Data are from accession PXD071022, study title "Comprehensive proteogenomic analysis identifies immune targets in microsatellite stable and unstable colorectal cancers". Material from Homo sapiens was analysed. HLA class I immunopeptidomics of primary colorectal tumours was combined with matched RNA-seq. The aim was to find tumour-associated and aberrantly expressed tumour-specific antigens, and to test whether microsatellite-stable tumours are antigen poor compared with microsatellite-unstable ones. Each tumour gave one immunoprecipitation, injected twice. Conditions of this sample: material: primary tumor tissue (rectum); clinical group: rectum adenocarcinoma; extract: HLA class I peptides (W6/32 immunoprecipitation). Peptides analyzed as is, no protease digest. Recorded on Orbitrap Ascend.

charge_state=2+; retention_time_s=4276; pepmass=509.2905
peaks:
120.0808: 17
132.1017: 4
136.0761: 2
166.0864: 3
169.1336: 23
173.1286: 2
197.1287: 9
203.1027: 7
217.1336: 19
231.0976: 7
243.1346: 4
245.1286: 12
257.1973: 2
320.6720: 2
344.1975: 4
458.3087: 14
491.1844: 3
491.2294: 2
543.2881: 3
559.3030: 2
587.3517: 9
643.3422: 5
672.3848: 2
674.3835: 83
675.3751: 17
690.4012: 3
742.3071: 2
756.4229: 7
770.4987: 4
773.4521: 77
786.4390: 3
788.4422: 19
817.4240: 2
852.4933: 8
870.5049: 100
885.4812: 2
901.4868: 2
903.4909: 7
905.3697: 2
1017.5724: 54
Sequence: FPVSEARVL
Reliability: very high
Formula: C47H76N12O13
Theoretical neutral mass: 1016.5655 Da
Error: +0.9 ppm
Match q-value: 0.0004
Protein: Integrin beta-3 (ITGB3, P05106)
Taxon: Homo sapiens
Matched peaks: 132.1017 y_1, 458.3087 y_4, 587.3517 y_5, 674.3835 y_6, 773.4521 y_7, 870.5049 y_8, 245.1286 b_2, 344.1975 b_3, 756.4229 y_7-NH3, 852.4933 y_8-H2O, 217.1336 a_2, 1017.5724 prec, 169.1336 int(PV-CO), 197.1287 int(PV), 120.0808 imm F